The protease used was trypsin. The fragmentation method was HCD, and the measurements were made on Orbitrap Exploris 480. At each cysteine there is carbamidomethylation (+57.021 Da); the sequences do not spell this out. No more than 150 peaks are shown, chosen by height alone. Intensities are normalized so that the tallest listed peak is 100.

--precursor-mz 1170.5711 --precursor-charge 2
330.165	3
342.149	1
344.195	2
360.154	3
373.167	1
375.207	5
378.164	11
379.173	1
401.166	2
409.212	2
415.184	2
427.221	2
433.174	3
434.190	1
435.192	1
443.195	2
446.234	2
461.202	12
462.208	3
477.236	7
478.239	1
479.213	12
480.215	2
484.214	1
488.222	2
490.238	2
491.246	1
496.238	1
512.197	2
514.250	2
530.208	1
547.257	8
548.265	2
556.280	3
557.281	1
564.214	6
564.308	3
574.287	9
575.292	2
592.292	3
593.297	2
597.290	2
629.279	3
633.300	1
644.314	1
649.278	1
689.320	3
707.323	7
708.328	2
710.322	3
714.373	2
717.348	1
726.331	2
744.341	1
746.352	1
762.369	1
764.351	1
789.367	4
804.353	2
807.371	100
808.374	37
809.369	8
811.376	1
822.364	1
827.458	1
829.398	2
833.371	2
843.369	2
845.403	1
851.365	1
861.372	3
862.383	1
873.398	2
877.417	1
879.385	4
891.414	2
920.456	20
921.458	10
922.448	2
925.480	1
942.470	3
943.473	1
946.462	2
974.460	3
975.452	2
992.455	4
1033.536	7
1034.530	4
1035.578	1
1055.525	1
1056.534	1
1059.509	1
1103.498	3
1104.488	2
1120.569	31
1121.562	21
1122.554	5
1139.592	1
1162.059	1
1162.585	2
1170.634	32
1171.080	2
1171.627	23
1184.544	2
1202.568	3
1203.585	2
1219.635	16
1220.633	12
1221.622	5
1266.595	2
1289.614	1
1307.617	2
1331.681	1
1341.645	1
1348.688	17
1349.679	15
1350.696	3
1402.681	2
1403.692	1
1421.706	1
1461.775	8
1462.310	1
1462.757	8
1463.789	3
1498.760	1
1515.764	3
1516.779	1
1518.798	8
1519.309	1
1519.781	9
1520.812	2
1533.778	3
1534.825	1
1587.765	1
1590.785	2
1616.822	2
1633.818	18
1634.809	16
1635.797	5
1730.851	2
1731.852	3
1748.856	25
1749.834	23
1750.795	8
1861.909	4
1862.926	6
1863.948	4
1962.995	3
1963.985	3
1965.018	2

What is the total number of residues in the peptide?
Residue count: 21.

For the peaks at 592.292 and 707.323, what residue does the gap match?
The match is aspartate (D): gap 115.031, residue mass 115.027.

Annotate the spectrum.
375.21 -> y3, 490.24 -> y4, 547.26 -> y5, 710.32 -> y6, 807.37 -> y7, 920.46 -> y8, 1033.54 -> y9, 1120.57 -> y10, 1219.64 -> y11, 1348.69 -> y12, 1461.78 -> y13, 1518.80 -> y14, 1633.82 -> y15, 1748.86 -> y16, 1861.91 -> y17, 1963.00 -> y18, 1055.53 -> y19++, 378.16 -> b3, 479.21 -> b4, 592.29 -> b5, 707.32 -> b6, 822.36 -> b7, 879.39 -> b8, 992.46 -> b9, 1307.62 -> b12, 1533.78 -> b14, 789.37 -> y7-H2O, 1331.68 -> y12-NH3, 1616.82 -> y15-NH3, 1730.85 -> y16-H2O, 1731.85 -> y16-NH3, 922.45 -> y17-H2O++, 360.15 -> b3-H2O, 461.20 -> b4-H2O, 574.29 -> b5-H2O, 689.32 -> b6-H2O, 804.35 -> b7-H2O, 861.37 -> b8-H2O, 974.46 -> b9-H2O, 1103.50 -> b10-H2O, 1104.49 -> b10-NH3, 1202.57 -> b11-H2O, 1289.61 -> b12-H2O, 1402.68 -> b13-H2O, 1515.76 -> b14-H2O, 564.31 -> a5, 1162.06 -> parent-NH3++, 330.17 -> int(TLD), 401.17 -> int(LDN[Deamidated]G), 415.18 -> int(N[Deamidated]GLE), 433.17 -> int(PYGD), 477.24 -> int(FTLD), 564.21 -> int(PYGDM), 462.21 -> b4-H2O isotope, 478.24 -> int(FTLD) isotope, 480.22 -> b4 isotope, 548.27 -> y5 isotope, 575.29 -> b5-H2O isotope, 593.30 -> b5 isotope, 708.33 -> b6 isotope, 808.37 -> y7 isotope, 862.38 -> b8-H2O isotope, 921.46 -> y8 isotope, 1220.63 -> y11 isotope, 1349.68 -> y12 isotope, 1403.69 -> b13-H2O isotope, 1516.78 -> b14-H2O isotope, 1634.81 -> y15 isotope, 1862.93 -> y17 isotope, 1963.99 -> y18 isotope

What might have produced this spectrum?
TEFTLDN[Deamidated]GLEVSLLPYGDMPK
How sure: near certain, 98%